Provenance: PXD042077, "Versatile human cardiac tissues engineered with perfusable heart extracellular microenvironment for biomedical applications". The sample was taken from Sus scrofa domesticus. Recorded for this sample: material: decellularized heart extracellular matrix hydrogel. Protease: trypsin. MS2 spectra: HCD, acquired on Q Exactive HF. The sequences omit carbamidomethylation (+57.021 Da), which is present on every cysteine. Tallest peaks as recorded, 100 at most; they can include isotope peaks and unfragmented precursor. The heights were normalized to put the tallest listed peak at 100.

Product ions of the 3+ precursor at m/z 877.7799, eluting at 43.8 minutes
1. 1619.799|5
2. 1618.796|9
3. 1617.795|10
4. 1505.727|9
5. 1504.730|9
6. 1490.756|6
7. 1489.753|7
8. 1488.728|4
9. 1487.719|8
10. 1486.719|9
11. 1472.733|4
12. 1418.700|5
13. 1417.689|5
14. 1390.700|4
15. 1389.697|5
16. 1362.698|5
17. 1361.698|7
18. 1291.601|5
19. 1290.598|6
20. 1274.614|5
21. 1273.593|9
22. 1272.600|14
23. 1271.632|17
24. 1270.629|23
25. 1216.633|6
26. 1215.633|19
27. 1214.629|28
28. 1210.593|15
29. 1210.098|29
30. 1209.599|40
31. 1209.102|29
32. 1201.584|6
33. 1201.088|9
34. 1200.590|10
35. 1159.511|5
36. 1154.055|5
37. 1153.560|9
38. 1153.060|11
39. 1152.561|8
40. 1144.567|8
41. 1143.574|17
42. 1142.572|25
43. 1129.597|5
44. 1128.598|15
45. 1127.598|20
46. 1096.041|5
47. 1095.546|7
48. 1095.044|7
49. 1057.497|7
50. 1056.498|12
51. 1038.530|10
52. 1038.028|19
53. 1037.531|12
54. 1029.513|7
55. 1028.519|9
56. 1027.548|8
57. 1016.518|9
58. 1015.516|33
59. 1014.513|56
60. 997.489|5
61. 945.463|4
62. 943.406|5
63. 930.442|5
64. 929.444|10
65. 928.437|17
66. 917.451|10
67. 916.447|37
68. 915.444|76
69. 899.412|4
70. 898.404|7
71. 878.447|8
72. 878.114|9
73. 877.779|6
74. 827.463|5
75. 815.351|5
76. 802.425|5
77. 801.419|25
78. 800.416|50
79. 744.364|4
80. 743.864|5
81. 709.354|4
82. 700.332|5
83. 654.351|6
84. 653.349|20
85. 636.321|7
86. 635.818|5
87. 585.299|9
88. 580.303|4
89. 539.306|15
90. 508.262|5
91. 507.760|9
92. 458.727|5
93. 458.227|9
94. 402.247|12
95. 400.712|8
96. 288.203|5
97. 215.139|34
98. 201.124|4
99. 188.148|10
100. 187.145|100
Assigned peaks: 288.203 [y2 +IR] | 402.247 [y3 +N] | 539.306 [y4 +H] | 653.349 [y5 +N] | 800.416 [y6 +F] | 400.712 [y6++] | 915.444 [y7 +D] | 458.227 [y7++] | 1014.513 [y8 +V] | 507.760 [y8++] | 1127.598 [y9 +L] | 1214.629 [y10 +S] | 1361.698 [y11 +F] | 1489.753 [y12 +Q] | 1037.531 [y17++] | 1095.044 [y18++ +D] | 1152.561 [y19++ +D] | 1209.102 [y20++ +L] | 215.139 [b2 +TI] | 827.463 [b7] | 1027.548 [b9 +AE] | 1142.572 [b10 +D] | 1270.629 [b11 +Q] | 635.818 [b11++] | 1417.689 [b12 +F] | 709.354 [b12++] | 1504.730 [b13 +S] | 636.321 [y5-NH3] | 997.489 [y8-NH3] | 1472.733 [y12-NH3] | 1028.519 [y17-H2O++] | 1200.590 [y20-NH3++] | 1486.719 [b13-H2O] | 743.864 [b13-H2O++] | 187.145 [a2] | 1389.697 [a12] | 877.779 [precursor+++] | 201.124 [int. SL] | 188.148 [a2 M+1] | 458.727 [y7++ M+1] | 508.262 [y8++ M+1] | 654.351 [y5 M+1] | 744.364 [b13-H2O++ M+1] | 801.419 [y6 M+1] | 802.425 [y6 M+2] | 878.114 [precursor+++ M+1] | 878.447 [precursor+++ M+2] | 916.447 [y7 M+1] | 917.451 [y7 M+2] | 1015.516 [y8 M+1] | 1016.518 [y8 M+2] | 1038.028 [y17++ M+1] | 1038.530 [y17++ M+2] | 1095.546 [y18++ M+1] | 1096.041 [y18++ M+2] | 1128.598 [y9 M+1] | 1129.597 [y9 M+2] | 1143.574 [b10 M+1] | 1153.060 [y19++ M+1] | 1153.560 [y19++ M+2] | 1154.055 [y19++ M+3] | 1201.088 [y20-NH3++ M+1] | 1201.584 [y20-NH3++ M+2] | 1209.599 [y20++ M+1] | 1210.098 [y20++ M+2] | 1210.593 [y20++ M+3] | 1215.633 [y10 M+1] | 1216.633 [y10 M+2] | 1271.632 [b11 M+1] | 1362.698 [y11 M+1] | 1390.700 [a12 M+1] | 1418.700 [b12 M+1] | 1487.719 [b13-H2O M+1] | 1488.728 [b13-H2O M+2] | 1490.756 [y12 M+1] | 1505.727 [b13 M+1]
Best candidate: TILDDLRAEDQFSLVDFNHNIR - high, 99%
Modifications: none | Molecular formula: C115H179N33O38 | Theoretical neutral mass: 2630.3089 Da | Precursor mass error: +3.4 ppm | Share of listed intensity explained: 86% | Bond coverage: 17 of 21 | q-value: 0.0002 | Order taken from the database: T1-I2, L6-R7, A8-E9, I21-R22